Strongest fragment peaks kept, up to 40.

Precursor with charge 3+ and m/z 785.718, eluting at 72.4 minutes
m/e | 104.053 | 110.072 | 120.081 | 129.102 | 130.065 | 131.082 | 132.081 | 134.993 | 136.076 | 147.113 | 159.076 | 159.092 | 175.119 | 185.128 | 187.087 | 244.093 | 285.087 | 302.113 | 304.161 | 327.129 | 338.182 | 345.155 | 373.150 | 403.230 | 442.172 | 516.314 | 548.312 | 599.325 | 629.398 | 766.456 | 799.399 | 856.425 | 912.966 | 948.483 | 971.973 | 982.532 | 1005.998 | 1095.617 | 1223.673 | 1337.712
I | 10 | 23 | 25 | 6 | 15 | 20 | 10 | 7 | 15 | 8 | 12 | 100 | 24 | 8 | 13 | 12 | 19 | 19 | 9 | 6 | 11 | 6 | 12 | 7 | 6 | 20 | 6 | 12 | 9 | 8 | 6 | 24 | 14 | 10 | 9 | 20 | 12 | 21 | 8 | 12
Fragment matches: 175.119 (y1+ +R), 304.161 (y2+ +E), 403.230 (y3+ +V), 516.314 (y4+ +L), 629.398 (y5+ +I), 766.456 (y6+ +H), 982.532 (y8+ +SE), 1095.617 (y9+ +L), 548.312 (y9++), 1223.673 (y10+ +Q), 1337.712 (y11+ +N), 799.399 (y13++ +EM), 856.425 (y14++ +N), 912.966 (y15++ +I), 948.483 (y16++ +A), 1005.998 (y17++ +D), 159.076 (b2+ +SA), 345.155 (b3+ +W), 442.172 (b4-H2O+), 131.082 (a2+), 185.128 (int. AI), 244.093 (int. NE), 302.113 (int. WD), 373.150 (int. AWD), 104.053 (Imm-M), 110.072 (Imm-H), 159.092 (Imm-W)
Sequences that fit:
1. SAWDAINEMNQLSEHILVER	almost certain, 99%
PTMs: none
Elemental formula: C101H159N29O34S
Theoretical neutral mass: 2354.1325 Da
Share of listed intensity explained: 74%
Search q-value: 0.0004
Protein match: Transcriptional regulator ModE (modE, P0A9G9)
Location: 47-66

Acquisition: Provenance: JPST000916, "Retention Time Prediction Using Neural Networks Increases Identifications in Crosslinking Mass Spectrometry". Sample species: Escherichia coli. The study develops a neural network (xiRT) to predict chromatographic retention times of crosslinked peptides and uses them to rescore crosslink identifications. Data come from a DSS-crosslinked E. coli lysate separated by SEC, SCX, hSAX and reversed-phase chromatography, and from a crosslinked Fanconi anaemia monoubiquitin ligase complex separated by SCX and reversed phase. Recorded for this sample: strain: K-12 BW25113; material: cell lysate (soluble high molecular weight proteome); treatment: crosslinked with disuccinimidyl suberate; extract: SEC fractions pooled, SCX and hSAX fractionation; fraction: SCX 18, hSAX 10. Digest: trypsin. Data were collected on Q Exactive.